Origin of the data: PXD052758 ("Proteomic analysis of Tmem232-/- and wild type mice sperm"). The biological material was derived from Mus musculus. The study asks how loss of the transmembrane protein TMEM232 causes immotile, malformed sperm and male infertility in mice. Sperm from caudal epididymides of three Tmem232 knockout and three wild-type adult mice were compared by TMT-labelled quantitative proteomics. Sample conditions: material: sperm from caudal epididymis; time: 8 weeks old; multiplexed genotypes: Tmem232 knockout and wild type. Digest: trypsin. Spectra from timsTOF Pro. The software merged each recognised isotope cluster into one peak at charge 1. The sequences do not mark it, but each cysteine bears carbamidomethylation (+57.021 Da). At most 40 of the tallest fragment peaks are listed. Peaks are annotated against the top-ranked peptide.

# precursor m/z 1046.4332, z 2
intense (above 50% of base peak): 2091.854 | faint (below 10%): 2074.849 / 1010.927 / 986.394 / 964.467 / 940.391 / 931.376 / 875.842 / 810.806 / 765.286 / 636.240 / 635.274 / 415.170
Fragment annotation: 636.240 (y(5)); 765.286 (y(6)); 810.806 (y(13)++); 986.394 (b(8)); 2091.854 (precursor)
Shortlist:
1. VN(deam)KECCHGDLLECADDR (confidence 70%)
2. VNKECCHGDLLECADDR via the M+1 peak (confidence 10%)